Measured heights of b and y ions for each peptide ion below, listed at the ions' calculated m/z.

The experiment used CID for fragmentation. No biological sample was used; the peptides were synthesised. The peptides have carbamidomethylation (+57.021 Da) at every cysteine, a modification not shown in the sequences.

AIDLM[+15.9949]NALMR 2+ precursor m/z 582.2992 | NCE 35
175.119	129	y1
185.128	215	b2
300.155	295	b3
306.159	387	y2
376.183	92	y6^2+
413.239	187	b4
419.243	409	y3
432.725	107	y7^2+
490.239	977	y8^2+
490.281	977	y4
560.275	815	b5
604.324	484	y5
674.318	152	b6
745.355	289	b7
751.359	731	y6
858.439	249	b8
864.443	306	y7
979.470	999	y8
989.479	271	b9
1092.554	2	y9

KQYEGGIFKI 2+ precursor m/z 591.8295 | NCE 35
257.161	38	b2
260.197	179	y2
289.189	1	y5^2+
332.158	2	b6^2+
382.221	1	y7^2+
407.265	156	y3
420.224	41	b3
462.235	19	b8^2+
520.349	30	y4
526.282	182	b9^2+
527.782	80	y9^2+
549.267	102	b4
577.371	32	y5
606.288	12	b5
634.392	184	y6
663.310	38	b6
763.435	105	y7
776.394	550	b7
923.462	999	b8
926.498	437	y8
1051.557	88	b9
1054.557	438	y9

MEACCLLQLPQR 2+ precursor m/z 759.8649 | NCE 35
261.090	22	b2
303.178	9	y2
332.127	26	b3
400.230	999	y3
434.274	11	y7^2+
492.158	28	b4
513.314	693	y4
514.289	131	y8^2+
594.305	69	y9^2+
629.823	121	y10^2+
641.373	399	y5
652.189	27	b5
694.345	27	y11^2+
754.457	154	y6
765.273	14	b6
867.541	77	y7
878.357	205	b7
1006.415	435	b8
1027.572	120	y8
1119.500	864	b9
1187.602	49	y9
1216.552	10	b10
1258.640	48	y10
1344.611	43	b11
1387.682	1	y11

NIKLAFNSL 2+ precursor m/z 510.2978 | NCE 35
219.134	194	y2
228.134	368	b2
235.160	4	b4^2+
333.177	181	y3
356.229	64	b3
401.235	78	b7^2+
444.751	750	b8^2+
453.276	71	y8^2+
469.313	133	b4
480.245	448	y4
540.350	568	b5
551.282	111	y5
664.366	148	y6
687.419	303	b6
792.461	999	y7
801.462	283	b7
888.494	224	b8
905.545	3	y8

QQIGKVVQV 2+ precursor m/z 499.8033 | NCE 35
246.145	697	y2
257.124	155	b2
315.203	6	y6^2+
345.213	219	y3
370.208	114	b3
371.745	176	y7^2+
377.235	62	b7^2+
427.230	103	b4
435.774	13	y8^2+
441.264	590	b8^2+
444.282	203	y4
555.325	53	b5
572.377	73	y5
629.398	999	y6
654.393	23	b6
742.482	569	y7
753.462	209	b7
881.520	17	b8